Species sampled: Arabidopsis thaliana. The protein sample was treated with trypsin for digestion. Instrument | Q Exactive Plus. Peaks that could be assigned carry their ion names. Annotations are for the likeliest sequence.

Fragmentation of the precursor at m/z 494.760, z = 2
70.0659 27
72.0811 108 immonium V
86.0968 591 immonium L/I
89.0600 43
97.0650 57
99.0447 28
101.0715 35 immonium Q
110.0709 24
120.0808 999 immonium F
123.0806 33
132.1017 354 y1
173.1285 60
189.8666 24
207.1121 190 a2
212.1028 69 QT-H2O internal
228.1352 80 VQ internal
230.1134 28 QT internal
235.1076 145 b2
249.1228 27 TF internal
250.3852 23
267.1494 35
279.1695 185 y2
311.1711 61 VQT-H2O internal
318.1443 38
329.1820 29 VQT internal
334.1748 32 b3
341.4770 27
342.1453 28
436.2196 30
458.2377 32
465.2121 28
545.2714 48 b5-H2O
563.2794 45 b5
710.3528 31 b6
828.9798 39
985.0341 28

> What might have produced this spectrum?
SFVQTFFL - very high, 98%

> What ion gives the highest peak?
m/z 120.0808 = immonium F; the immonium ion of phenylalanine.